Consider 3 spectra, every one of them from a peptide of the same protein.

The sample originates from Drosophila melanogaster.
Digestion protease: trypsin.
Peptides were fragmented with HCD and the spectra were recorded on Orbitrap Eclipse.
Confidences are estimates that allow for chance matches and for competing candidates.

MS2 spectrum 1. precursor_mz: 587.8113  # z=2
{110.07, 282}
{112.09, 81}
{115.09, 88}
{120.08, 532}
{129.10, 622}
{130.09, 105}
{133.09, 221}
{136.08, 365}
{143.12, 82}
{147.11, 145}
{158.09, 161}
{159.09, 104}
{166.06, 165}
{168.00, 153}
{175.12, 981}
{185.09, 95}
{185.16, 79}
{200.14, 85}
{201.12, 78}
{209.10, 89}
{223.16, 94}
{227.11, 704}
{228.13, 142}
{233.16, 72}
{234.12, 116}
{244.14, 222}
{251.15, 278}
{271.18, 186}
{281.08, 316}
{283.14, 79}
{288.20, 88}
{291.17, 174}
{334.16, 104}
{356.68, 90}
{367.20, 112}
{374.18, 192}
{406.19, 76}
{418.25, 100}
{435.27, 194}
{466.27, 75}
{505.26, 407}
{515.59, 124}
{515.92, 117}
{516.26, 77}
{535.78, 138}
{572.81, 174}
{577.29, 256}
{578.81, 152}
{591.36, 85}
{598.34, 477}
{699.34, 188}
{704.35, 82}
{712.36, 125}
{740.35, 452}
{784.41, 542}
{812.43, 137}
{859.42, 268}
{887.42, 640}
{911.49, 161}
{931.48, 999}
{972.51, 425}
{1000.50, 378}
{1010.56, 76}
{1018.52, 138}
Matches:
  SRFWYFLR: 0.99
Labelled peaks:
175.12,y1 +R
288.20,y2 +L
435.27,y3 +F
598.34,y4 +Y
784.41,y5 +W
931.48,y6 +F
244.14,b2 +SR
577.29,b4 +FW
740.35,b5 +Y
887.42,b6 +F
1000.50,b7 +L
158.09,y1-NH3
271.18,y2-NH3
418.25,y3-NH3
535.78,y7-NH3^2
227.11,b2-NH3
374.18,b3-NH3
712.36,a5
859.42,a6
972.51,a7
578.81,parent-H2O^2
334.16,FW internal
112.09,immonium R-NH3
120.08,immonium F
136.08,immonium Y
159.09,immonium W

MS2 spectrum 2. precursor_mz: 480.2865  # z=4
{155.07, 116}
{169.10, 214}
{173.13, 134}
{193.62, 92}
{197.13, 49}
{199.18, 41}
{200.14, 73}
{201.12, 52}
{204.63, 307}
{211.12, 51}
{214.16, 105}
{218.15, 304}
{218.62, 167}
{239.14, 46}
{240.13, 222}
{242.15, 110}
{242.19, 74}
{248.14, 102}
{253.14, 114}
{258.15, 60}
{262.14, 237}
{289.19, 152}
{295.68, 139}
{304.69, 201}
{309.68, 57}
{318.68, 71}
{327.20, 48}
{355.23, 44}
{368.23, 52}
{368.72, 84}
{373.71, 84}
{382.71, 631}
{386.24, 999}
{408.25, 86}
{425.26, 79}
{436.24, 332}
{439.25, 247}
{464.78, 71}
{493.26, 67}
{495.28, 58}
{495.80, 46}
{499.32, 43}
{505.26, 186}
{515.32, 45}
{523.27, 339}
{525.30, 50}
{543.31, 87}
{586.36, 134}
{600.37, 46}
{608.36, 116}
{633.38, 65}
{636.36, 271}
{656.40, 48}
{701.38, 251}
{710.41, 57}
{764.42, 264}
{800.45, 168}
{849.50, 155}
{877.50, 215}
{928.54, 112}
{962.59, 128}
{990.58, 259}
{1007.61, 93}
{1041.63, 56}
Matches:
  ARAHSIQIIKVDSIPAAK: 0.99
Labelled peaks:
218.15,y2 +AK
289.19,y3 +A
386.24,y4 +P
193.62,y4^2
499.32,y5 +I
586.36,y6 +S
701.38,y7 +D
800.45,y8 +V
928.54,y9 +K
464.78,y9^2
1041.63,y10 +I
436.24,b4
218.62,b4^2
523.27,b5 +S
262.14,b5^2
636.36,b6 +I
318.68,b6^2
764.42,b7 +Q
382.71,b7^2
877.50,b8 +I
439.25,b8^2
990.58,b9 +I
495.80,b9^2
710.41,b13^2
200.14,y2-H2O
201.12,y2-NH3
368.23,y4-H2O
633.38,y12-NH3^2
211.12,b2-NH3
505.26,b5-H2O
253.14,b5-H2O^2
309.68,b6-H2O^2
373.71,b7-H2O^2
600.37,b11-H2O^2
408.25,a4
495.28,a5
608.36,a6
849.50,a8
962.59,a9
169.10,PA internal
214.16,IQ-CO internal
240.13,PAA internal
242.15,IQ internal
242.19,IK internal
355.23,IQI internal

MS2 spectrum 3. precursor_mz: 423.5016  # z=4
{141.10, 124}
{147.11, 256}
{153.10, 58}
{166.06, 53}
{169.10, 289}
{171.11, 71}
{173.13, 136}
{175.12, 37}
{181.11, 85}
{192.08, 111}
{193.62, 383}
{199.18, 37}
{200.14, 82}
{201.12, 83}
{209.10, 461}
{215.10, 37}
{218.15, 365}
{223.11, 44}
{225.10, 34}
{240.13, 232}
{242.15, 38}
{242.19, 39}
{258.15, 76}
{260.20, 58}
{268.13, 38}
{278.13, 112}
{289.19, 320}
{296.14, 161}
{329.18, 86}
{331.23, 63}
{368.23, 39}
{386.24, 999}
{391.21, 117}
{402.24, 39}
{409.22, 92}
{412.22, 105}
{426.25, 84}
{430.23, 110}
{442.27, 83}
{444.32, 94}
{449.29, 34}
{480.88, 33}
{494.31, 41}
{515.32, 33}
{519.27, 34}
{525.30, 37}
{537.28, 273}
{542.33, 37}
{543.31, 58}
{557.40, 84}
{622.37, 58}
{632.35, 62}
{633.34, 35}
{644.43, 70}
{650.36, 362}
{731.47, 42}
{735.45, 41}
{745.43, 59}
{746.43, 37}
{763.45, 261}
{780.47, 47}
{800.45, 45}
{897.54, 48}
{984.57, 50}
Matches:
  AHSIQIIKVDSIPAAK: 0.99
Labelled peaks:
147.11,y1 +K
218.15,y2 +A
289.19,y3 +A
386.24,y4 +P
193.62,y4^2
800.45,y8
209.10,b2 +AH
296.14,b3 +S
409.22,b4 +I
537.28,b5 +Q
650.36,b6 +I
763.45,b7 +I
200.14,y2-H2O
201.12,y2-NH3
368.23,y4-H2O
278.13,b3-H2O
391.21,b4-H2O
519.27,b5-H2O
632.35,b6-H2O
745.43,b7-H2O
746.43,b7-NH3
181.11,a2
622.37,a6
735.45,a7
141.10,PA-CO internal
169.10,PA internal
215.10,VD internal
225.10,HS internal
240.13,PAA internal
242.15,IQ internal
242.19,IK internal
329.18,SIQ internal
430.23,KVDS internal
442.27,SIQI internal

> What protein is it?
Large ribosomal subunit protein eL20 (RpL18A, P41093).

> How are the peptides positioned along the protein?
SRFWYFLR (42-49), ARAHSIQIIKVDSIPAAK (119-136), AHSIQIIKVDSIPAAK (121-136).

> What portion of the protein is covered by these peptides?
Together they cover 26 out of 177 residues (15%).